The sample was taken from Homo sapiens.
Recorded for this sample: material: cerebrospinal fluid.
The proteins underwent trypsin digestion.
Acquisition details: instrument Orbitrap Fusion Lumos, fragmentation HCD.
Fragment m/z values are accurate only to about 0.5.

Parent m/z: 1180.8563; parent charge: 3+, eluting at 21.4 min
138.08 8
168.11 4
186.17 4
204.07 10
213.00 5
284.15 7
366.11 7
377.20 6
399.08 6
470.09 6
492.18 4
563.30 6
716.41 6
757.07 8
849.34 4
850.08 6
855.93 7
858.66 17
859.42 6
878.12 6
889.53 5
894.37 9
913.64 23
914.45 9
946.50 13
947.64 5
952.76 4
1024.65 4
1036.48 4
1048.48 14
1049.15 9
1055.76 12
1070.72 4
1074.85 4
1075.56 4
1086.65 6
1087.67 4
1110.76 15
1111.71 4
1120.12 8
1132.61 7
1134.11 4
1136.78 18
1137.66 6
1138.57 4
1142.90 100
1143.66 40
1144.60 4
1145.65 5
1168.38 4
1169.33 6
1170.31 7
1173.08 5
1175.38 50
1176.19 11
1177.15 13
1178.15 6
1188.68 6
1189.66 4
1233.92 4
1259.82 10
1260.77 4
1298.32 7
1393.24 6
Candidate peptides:
1) DPADASEAHESSSRGEAGAPGEEDIQ[+0.9840]GPTKADTEK - 90%
PTMs: deamidation on Q26
Calculated mass: 3539.5408 Da
Mass error: +1.8 ppm
Share of listed intensity explained: 46%
Backbone bonds with an ion: 17 of 34
Observed mass: 3539.547 Da
Stretches of unproven order: S6-H9, S11-A17, P20-D24, P28-K30, T33-K35
Marked peaks: y34^3+ (1142.90), b19^2+ or y18-H2O^2+ (913.64), y16^2+ (858.66), y31^3+ (1048.48), y9 (946.50), b24^2+ (1177.15), b32^3+ (1055.76), y25^2+ (1259.82), b9 (894.37), b3 (284.15), b5 (470.09), y5 (563.30), b4 (399.08), b18^2+ (878.12), y3 (377.20), y11 (1188.68), y9 isotope (947.64), b2 (213.00), y8 (889.53), b17^2+ (849.34), y11 isotope (1189.66), y4 (492.18), y10 (1075.56)